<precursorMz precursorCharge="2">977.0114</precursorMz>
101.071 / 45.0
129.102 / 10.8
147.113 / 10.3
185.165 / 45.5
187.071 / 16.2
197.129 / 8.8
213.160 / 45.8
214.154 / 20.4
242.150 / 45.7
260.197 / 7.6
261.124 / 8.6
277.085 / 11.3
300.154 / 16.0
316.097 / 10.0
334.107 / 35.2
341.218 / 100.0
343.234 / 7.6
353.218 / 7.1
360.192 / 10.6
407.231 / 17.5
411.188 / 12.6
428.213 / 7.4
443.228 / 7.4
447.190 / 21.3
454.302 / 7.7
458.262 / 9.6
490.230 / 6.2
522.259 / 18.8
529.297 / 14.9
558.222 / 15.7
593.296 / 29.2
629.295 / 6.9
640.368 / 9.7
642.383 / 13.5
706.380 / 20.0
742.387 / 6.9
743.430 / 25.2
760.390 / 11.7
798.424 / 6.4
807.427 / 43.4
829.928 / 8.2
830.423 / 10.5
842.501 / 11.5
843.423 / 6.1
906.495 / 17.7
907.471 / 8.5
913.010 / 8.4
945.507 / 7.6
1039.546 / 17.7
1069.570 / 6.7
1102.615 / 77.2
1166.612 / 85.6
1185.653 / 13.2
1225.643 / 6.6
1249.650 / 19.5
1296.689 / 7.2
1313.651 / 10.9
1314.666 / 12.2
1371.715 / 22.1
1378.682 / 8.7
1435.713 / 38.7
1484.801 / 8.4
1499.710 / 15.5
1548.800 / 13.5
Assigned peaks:
y1 +K 147.113
y2 +L 260.197
y3 +M[Oxidation] 407.231
y4 +D 522.259
y5 +A 593.296
y6 +L 706.380
y7 +T 807.427
y8 +V 906.495
y10 +PY 1166.612
y11 +M[Oxidation] 1313.651
y13 +GE 1499.710
b2 +VL 213.160
b3 +Q 341.218
b4 +L 454.302
b6 +GE 640.368
y1-H2O 129.102
y3-CH4SO 343.234
y4-CH4SO 458.262
y5-CH4SO 529.297
y6-CH4SO 642.383
y7-CH4SO 743.430
y8-CH4SO 842.501
y10-CH4SO 1102.615
y11-CH4SO 1249.650
y13-CH4SO 1435.713
y14-CH4SO 1548.800
a2 185.165
int. GE 187.071
int. LQ-CO 214.154
int. LQ 242.150
int. PY 261.124
int. EM[Oxidation] 277.085
int. LGE 300.154
int. GEM[Oxidation]-H2O 316.097
int. GEM[Oxidation] 334.107
int. PYV 360.192
int. QLGE 428.213
int. LGEM[Oxidation] 447.190
Imm-Q 101.071
y11 iso1 1314.666
ID: VLQLGEM[Oxidation]PYVTLADM[Oxidation]LK, 99%
Modifications: oxidation on M7 and oxidation on M15; Molecular formula: C87H145N19O27S2; Calculated mass: 1951.9999 Da; Mass error: +4.3 ppm; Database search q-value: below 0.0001; Protein match: Ferritin-like protein (napA, A0AAI8MLH8); Location: 59-75; Organism: Helicobacter cinaedi; Neutral mass: 1952.008 Da

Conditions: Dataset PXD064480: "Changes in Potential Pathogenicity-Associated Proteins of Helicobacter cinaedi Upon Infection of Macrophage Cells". Source organism: Helicobacter cinaedi CCUG 18818 = ATCC BAA-847. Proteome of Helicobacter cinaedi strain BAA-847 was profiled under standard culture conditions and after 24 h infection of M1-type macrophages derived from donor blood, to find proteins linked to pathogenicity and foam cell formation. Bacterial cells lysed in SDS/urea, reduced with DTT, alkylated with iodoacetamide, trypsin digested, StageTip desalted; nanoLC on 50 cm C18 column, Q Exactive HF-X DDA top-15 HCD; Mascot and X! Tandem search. Experimental condition: strain: ATCC BAA-847. Protease for the digest: trypsin.